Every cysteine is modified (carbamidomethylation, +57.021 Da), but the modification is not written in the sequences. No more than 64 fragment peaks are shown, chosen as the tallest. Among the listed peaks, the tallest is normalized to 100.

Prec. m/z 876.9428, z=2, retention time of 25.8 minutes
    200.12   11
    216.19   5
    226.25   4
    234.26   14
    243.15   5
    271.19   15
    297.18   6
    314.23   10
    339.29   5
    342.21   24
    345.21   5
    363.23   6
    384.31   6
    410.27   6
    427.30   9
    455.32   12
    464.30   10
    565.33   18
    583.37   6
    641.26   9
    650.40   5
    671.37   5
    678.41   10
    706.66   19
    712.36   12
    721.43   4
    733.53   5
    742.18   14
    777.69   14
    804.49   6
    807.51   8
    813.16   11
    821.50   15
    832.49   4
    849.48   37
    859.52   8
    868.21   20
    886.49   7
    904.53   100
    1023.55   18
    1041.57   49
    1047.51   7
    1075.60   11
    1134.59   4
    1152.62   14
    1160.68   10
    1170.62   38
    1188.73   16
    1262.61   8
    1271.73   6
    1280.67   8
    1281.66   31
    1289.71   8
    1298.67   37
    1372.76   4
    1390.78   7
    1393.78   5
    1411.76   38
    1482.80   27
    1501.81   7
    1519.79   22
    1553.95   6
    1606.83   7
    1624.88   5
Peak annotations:
- 234.26: y2+
- 363.23: y3+
- 464.30: y4+
- 678.41: y6+
- 807.51: y7+
- 904.53: y8+
- 1041.57: y9+
- 1170.62: y10+
- 1298.67: y11+
- 1411.76: y12+
- 706.66: y12++
- 1482.80: y13+
- 742.18: y13++
- 1553.95: y14+
- 777.69: y14++
- 1624.88: y15+
- 813.16: y15++
- 200.12: b3+
- 271.19: b4+
- 342.21: b5+
- 455.32: b6+
- 583.37: b7+
- 712.36: b8+
- 849.48: b9+
- 1075.60: b11+
- 1188.73: b12+
- 1289.71: b13+
- 1390.78: b14+
- 1519.79: b15+
- 216.19: y2-H2O+
- 345.21: y3-H2O+
- 886.49: y8-H2O+
- 1023.55: y9-H2O+
- 1152.62: y10-H2O+
- 1280.67: y11-H2O+
- 1281.66: y11-NH3+
- 1393.78: y12-H2O+
- 832.49: b9-NH3+
- 1271.73: b13-H2O+
- 1372.76: b14-H2O+
- 1501.81: b15-H2O+
- 243.15: a4+
- 314.23: a5+
- 427.30: a6+
- 821.50: a9+
- 1047.51: a11+
- 1160.68: a12+
- 565.33: y5+ or b7-H2O+
- 868.21: precursor-H2O++
Candidate sequences:
1. GAAAALQEHPEITTESK [99%]
Mods: none
Elemental formula: C74H121N21O28
Calculated monoisotopic mass: 1751.8690 Da
Error: +1.2 ppm
Cleavages seen: 14 of 16
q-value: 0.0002
Stretches of unproven order: G1-A2, S16-K17

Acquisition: Recorded for this sample: run type: fraction series; organism: Candidatus Nanohaloarchaeum antarcticus with Halorubrum lacusprofundi (enrichment co-culture); material: cells (whole cell protein extract); extract: SDS-PAGE gel slice, in-gel trypsin digest; fraction: gel slice below 52 kDa. Cleaved with trypsin. Measured on Orbitrap Fusion Lumos. Fragment tolerance: 0.5 m/z.